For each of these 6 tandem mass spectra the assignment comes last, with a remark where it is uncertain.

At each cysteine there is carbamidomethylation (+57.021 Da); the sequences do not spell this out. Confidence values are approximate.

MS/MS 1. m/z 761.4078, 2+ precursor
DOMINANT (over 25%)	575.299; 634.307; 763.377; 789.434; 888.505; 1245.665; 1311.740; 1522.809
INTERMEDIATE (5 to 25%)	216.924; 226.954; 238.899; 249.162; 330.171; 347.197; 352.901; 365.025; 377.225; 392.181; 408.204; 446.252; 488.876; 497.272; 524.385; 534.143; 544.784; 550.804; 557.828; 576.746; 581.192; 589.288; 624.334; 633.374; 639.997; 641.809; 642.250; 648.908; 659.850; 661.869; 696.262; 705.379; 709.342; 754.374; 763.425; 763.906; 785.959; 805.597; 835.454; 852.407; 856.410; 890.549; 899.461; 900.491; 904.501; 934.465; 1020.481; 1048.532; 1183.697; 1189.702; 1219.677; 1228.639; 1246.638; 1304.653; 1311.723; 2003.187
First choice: YLDEIVK(+86.04)EVEAK (very likely)
Error: +2.4 ppm; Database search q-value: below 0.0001; Taxon: Mus musculus
Identified fragments: 347.197 [y3], 446.252 [y4], 575.299 [y5], 789.434 [y6], 888.505 [y7], 1245.665 [y10], 392.181 [b3], 634.307 [b5], 1304.653 [b10], 330.171 [y3-NH3], 1228.639 [y10-NH3], 249.162 [a2]

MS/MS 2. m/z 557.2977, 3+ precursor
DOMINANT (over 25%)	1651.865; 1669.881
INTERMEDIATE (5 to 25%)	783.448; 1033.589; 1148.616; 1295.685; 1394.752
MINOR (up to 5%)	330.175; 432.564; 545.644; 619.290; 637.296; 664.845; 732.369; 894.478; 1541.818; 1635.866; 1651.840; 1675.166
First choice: QFVFDLHSGK(+86.04)LHR (likely)
Identified fragments: 783.448 [y6], 1033.589 [y8], 1148.616 [y9], 1295.685 [y10], 432.564 [y10+++], 1394.752 [y11], 1541.818 [y12], 637.296 [b5], 619.290 [b5-H2O], 732.369 [b6-H2O], 1669.881 [precursor]

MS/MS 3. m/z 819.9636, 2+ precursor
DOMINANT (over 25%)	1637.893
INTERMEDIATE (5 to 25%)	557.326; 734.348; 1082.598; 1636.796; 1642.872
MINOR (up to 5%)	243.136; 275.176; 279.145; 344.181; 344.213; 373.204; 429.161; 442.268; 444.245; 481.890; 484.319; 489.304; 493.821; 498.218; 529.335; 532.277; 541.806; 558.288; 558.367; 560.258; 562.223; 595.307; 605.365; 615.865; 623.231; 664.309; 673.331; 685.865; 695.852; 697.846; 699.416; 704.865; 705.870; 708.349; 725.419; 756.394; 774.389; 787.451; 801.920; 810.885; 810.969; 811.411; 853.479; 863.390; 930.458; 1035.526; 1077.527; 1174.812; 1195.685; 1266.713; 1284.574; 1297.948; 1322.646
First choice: AK(+86.04)SALPAQSAATLPAR (long shot)
Identified fragments: 699.416 [y7], 1195.685 [y12], 1266.713 [y13], 373.204 [b3], 444.245 [b4], 557.326 [b5], 725.419 [b7], 853.479 [b8], 1082.598 [b11], 541.806 [b11++], 529.335 [a5], 810.969 [precursor-H2O++]

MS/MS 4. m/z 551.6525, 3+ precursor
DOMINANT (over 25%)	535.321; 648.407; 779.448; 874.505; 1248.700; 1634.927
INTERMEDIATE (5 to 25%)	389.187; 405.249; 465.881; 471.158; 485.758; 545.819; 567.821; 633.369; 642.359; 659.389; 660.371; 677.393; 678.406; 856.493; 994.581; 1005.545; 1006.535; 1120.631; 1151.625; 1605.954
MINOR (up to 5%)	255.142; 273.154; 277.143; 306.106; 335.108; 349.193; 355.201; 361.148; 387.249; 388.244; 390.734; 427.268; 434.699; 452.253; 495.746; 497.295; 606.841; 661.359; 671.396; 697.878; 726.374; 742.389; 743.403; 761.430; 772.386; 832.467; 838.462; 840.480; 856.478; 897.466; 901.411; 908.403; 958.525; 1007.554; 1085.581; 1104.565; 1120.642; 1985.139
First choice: KYIPGTK(+86.04)MIFAGIK (toss-up)
Identified fragments: 535.321 [y5], 648.407 [y6], 779.448 [y7], 497.295 [y8++], 1248.700 [y11], 405.249 [b3], 660.371 [b6], 874.505 [b7], 1005.545 [b8], 567.821 [y10-NH3++], 642.359 [b6-H2O], 856.493 [b7-H2O]

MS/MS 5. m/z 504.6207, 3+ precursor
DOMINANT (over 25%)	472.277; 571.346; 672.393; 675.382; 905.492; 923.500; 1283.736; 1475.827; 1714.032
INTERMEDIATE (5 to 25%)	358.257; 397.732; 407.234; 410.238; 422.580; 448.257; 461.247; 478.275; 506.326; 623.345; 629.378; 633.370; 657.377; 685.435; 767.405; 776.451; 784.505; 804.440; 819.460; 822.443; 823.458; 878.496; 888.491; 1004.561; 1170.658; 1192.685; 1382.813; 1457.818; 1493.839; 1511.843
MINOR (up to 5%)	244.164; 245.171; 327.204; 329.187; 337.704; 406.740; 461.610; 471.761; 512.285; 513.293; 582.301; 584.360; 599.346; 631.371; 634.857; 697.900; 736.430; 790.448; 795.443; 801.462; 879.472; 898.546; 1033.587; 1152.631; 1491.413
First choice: EVLHK(+86.04)FTVDLPK (very likely)
Error: +0.5 ppm; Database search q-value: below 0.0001; Taxon: Mus musculus
Identified fragments: 244.164 [y2], 472.277 [y4], 571.346 [y5], 672.393 [y6], 819.460 [y7], 410.238 [y7++], 1033.587 [y8], 1170.658 [y9], 1283.736 [y10], 1382.813 [y11], 461.610 [y11+++], 634.857 [b10++], 801.462 [y7-H2O], 1152.631 [y9-H2O], 633.370 [y10-H2O++], 461.247 [b4-H2O], 675.382 [b5-H2O], 822.443 [b6-H2O], 923.500 [b7-H2O], 512.285 [b8-NH3++], 1511.843 [precursor]

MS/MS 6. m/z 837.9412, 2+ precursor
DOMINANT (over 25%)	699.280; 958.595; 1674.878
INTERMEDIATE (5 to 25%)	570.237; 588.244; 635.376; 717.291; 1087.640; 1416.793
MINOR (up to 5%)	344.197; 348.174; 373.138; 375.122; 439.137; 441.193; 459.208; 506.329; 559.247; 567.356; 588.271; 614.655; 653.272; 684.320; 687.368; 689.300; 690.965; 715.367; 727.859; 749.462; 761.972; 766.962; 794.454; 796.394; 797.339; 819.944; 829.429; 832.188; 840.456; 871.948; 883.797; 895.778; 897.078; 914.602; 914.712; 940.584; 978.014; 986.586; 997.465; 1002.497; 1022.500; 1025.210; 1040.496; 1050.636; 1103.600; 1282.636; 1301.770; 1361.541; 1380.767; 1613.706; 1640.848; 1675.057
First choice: EEDK(+86.04)EPLIELFVK (very likely)
Error: -5.1 ppm; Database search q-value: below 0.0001; Taxon: Mus musculus
Identified fragments: 506.329 [y4], 635.376 [y5], 958.595 [y8], 1087.640 [y9], 1301.770 [y10], 1416.793 [y11], 588.244 [b4], 717.291 [b5], 1040.496 [b8], 1282.636 [b10], 715.367 [b11++], 940.584 [y8-H2O], 570.237 [b4-H2O], 699.280 [b5-H2O], 1022.500 [b8-H2O], 689.300 [a5], 829.429 [precursor-NH3++], 1674.878 [precursor], 459.208 [int EDK(+86.04)]

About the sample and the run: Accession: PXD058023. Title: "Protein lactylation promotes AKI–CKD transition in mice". Species sampled: Mus musculus. Enzymatic digestion was performed using trypsin. The instrument was timsTOF Pro. The peak lists were processed by MaxQuant, which moves fragments of known charge to their 1+ m/z.